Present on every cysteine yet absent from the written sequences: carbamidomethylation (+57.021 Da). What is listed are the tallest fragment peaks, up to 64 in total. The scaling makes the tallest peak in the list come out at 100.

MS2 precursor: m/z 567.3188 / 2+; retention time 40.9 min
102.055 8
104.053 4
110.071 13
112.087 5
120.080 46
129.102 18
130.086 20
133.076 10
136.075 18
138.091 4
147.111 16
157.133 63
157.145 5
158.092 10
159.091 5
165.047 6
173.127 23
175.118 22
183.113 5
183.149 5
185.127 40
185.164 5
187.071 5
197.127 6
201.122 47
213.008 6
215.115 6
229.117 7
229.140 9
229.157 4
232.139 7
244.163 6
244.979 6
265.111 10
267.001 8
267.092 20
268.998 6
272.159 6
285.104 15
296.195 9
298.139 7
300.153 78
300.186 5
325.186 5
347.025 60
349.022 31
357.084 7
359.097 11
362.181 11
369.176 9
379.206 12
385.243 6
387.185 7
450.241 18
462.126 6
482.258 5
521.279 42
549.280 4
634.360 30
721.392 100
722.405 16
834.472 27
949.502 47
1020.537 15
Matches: no reliable match
Neutral mass: 1132.623 Da

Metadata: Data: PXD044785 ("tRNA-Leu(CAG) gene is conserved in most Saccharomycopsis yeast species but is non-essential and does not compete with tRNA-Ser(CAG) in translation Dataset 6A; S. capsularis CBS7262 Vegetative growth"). The biological material was derived from Saccharomycopsis capsularis. Sample details: strain: CBS7262; material: cells; time: vegetative growth, 3 days; medium: YPD agar. Digestion enzyme: trypsin. Instrument = Q Exactive; fragmentation = HCD.